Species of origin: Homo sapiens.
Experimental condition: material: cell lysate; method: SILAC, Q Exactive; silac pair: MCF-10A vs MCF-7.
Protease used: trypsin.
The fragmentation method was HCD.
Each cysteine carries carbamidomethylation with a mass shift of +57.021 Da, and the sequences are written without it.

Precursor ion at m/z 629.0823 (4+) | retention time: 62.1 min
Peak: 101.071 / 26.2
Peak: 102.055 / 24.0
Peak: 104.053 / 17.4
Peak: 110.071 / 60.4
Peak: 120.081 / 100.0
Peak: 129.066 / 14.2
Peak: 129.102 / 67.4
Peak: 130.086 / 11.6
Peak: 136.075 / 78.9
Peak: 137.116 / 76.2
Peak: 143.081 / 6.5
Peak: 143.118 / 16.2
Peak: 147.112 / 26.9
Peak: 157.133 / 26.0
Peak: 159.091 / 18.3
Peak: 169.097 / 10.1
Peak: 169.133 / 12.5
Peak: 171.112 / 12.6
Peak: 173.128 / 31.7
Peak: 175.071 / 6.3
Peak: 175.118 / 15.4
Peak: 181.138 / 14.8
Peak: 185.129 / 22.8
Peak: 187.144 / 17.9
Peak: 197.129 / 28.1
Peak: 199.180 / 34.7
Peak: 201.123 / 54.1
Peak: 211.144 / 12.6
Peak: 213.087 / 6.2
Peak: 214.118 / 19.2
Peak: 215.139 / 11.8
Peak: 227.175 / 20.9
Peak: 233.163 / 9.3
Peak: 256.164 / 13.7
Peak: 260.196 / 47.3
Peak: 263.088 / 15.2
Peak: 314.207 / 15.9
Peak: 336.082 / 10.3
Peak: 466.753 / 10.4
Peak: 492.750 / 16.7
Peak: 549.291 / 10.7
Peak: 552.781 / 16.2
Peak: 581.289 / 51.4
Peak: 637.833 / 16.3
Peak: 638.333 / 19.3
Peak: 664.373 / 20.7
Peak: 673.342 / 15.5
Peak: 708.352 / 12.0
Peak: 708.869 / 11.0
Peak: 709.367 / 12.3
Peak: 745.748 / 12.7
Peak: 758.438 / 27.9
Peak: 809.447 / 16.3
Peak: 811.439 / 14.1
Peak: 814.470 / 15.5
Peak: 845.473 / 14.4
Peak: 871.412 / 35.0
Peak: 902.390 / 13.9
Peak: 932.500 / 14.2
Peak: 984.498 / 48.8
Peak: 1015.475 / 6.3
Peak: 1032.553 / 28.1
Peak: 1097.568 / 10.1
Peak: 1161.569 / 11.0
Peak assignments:
ion	m/z
y1	147.11
y2	260.20
y7	758.44
y8	845.47
y9	932.50
y9(2+)	466.75
y11(2+)	552.78
y12	1161.57
y12(2+)	581.29
y13(2+)	637.83
y14(2+)	673.34
y15(2+)	708.87
b6	708.35
b7	871.41
b8	984.50
b8(2+)	492.75
b9	1097.57
b9(2+)	549.29
y1-H2O	129.10
y1-NH3	130.09
internal-LAA	256.16
immonium M	104.05
immonium Y	136.08
y13(2+) 13C	638.33
y15(2+) 13C	709.37
Candidates:
1) MRYVASYLLAALGGN[Deamidated]SSPSAKDIK - 99%
Mods: deamidation on N15; Molecular formula: C111H181N29O35S; Precursor error: +0.2 ppm; Matched intensity: 41%; Backbone bonds with an ion: 13 of 23; Source protein: Large ribosomal subunit protein P2 (RPLP2, P05387); Observed mass: 2512.300 Da; Residues the ladder does not order: M1-S6, G14-N15, P18-D22